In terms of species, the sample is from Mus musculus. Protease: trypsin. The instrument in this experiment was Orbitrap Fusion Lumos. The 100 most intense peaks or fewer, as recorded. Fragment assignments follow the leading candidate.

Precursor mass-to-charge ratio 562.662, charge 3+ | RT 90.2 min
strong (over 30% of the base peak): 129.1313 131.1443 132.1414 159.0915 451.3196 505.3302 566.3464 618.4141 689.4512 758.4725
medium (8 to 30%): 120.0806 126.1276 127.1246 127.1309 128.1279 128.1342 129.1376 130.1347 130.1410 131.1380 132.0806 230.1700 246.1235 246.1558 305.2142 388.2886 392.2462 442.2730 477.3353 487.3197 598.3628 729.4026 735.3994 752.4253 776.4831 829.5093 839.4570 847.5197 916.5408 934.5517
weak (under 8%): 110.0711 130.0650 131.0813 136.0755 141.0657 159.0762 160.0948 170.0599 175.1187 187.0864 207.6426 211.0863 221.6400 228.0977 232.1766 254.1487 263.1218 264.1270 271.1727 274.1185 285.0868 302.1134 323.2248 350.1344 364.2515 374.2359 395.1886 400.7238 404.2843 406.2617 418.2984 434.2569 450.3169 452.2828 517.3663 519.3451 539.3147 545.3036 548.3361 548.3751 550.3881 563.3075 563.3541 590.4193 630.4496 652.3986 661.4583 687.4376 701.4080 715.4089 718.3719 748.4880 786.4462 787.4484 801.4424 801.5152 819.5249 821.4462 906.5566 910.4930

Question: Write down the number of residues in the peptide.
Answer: A total of 10 residues.

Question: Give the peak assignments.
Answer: y(2) 566.3464, b(3) 618.4141, b(2) 505.3302, y(1) 451.3196, b(4) 689.4512, imm(W) 159.0915, b(5)-H2O 758.4725, reporter ion 132.1414, reporter ion 131.1443, reporter ion 129.1313, reporter ion 128.1279, reporter ion 130.1347, reporter ion 130.1410, b(1) 392.2462, b(5) 776.4831, reporter ion 129.1376, reporter ion 131.1380, reporter ion 128.1342, reporter ion 127.1246, reporter ion 126.1276, reporter ion 127.1309, b(7)-H2O 916.5408, y(3) 752.4253, whole tag 305.2142, y(4) 839.4570, y(3)-NH3 735.3994, internal SW-CO 246.1235, b(7) 934.5517, b(6) 847.5197, a(2) 477.3353, b(2)-H2O 487.3197, b(6)-H2O 829.5093, internal SW 274.1185, a(3) 590.4193, internal AS 159.0762, imm(W)+i 160.0948, a(4) 661.4583, internal AS-H2O 141.0657, y(2)-H2O 548.3361, a(5) 748.4880, internal AS-CO 131.0813, a(6) 819.5249, y(5) 910.4930, a(7) 906.5566, a(1) 364.2515, y(4)-H2O 821.4462, internal WD 302.1134

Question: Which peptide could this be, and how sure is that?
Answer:
1. [TMTpro]-SILASASWDK[TMTpro] [secure]
Likely co-fragmented peptide: [TMTpro]-HVGMAVAGLLADAR, 3+, precursor 562.32. Ions: y(1) 175.1187, y(2) 246.1558, y(5) 545.3036, b(3) 598.3628, y(7) 715.4089, b(4) 729.4026, y(8) 786.4462